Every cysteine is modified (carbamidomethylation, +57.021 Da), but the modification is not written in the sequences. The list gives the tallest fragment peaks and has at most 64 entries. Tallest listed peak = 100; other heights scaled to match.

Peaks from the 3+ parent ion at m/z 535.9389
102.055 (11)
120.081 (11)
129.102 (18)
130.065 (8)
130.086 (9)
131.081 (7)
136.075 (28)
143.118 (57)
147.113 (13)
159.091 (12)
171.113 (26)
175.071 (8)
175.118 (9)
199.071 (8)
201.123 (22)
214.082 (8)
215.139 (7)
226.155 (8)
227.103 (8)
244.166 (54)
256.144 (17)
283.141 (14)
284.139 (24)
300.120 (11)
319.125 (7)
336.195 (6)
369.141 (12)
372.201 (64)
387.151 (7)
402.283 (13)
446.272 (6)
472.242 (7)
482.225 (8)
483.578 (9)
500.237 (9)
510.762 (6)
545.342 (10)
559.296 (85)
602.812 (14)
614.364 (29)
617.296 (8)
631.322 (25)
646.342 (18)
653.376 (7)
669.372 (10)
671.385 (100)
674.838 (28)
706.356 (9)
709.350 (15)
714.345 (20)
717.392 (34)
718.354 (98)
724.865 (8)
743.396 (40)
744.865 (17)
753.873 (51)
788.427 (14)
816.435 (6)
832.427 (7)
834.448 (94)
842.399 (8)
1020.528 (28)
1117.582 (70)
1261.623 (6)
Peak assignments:
147.113	y1 +K
402.283	y3 +RV
614.364	y5 +PD
671.385	y6 +G
336.195	y6(2+)
834.448	y7 +Y
1020.528	y8 +W
1117.582	y9 +P
559.296	y9(2+)
602.812	y10(2+) +S
631.322	y11(2+) +G
674.838	y12(2+) +S
718.354	y13(2+) +S
753.873	y14(2+) +A
171.113	b2 +VA
129.102	y1-H2O
130.086	y1-NH3
653.376	y6-H2O
816.435	y7-H2O
709.350	y13-H2O(2+)
744.865	y14-H2O(2+)
143.118	a2
175.071	internal-SS
256.144	internal-PW-CO
284.139	internal-PW
319.125	internal-SSGS
136.075	immonium Y
159.091	immonium W
Top hit: VASSGSPWYGPDRVK, probability 99%
PTMs: none
Chemical formula: C72H108N20O22
Monoisotopic mass: 1604.7947 Da
Share of listed intensity explained: 64%
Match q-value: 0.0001
Precursor neutral mass: 1604.795 Da
Order taken from the database: P11-D12, R13-V14

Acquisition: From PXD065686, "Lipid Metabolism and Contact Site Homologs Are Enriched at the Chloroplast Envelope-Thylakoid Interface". The sample was sourced from Lathyrus oleraceus. Proteins were cut into peptides with trypsin. Spectra from Orbitrap Eclipse.